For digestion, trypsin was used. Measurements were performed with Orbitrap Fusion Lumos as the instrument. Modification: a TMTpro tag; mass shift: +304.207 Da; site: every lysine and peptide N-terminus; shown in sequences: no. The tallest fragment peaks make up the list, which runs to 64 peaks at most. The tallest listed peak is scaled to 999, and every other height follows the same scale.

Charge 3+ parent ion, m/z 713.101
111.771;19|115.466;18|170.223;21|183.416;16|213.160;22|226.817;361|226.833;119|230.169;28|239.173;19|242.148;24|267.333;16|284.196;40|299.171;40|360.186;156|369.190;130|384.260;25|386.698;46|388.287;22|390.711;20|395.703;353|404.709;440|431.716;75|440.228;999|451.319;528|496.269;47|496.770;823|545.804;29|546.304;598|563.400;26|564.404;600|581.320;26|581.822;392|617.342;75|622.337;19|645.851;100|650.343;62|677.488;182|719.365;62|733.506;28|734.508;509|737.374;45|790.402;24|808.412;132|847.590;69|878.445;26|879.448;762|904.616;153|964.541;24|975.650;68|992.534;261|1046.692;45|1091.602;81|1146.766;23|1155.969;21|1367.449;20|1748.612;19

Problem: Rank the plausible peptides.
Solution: GSSNSAAIVAAGLGILK (confidence 99%)

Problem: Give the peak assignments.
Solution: {"213.160": "int IV", "242.148": "int VAA", "284.196": "int AIV", "299.171": "int VAAG", "451.319": "y1", "564.404": "y2", "650.343": "b4", "677.488": "y3", "719.365": "b5-H2O", "734.508": "y4", "737.374": "b5", "790.402": "b6-H2O", "808.412": "b6", "847.590": "y5", "879.448": "b7", "904.616": "y6", "964.541": "a8", "975.650": "y7", "992.534": "b8", "1046.692": "y8", "1091.602": "b9"}

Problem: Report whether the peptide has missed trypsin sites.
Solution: Count: 0.

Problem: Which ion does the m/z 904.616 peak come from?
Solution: The identity of the m/z 904.616 peak is y6: the last 6 residues (GLGILK), charge 1+.

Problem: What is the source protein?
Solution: Putative protease (Bd0449, Q6MQL6), residues 369 to 385.

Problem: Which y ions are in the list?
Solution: y1, y2, y3, y4, y5, y6, y7 and y8.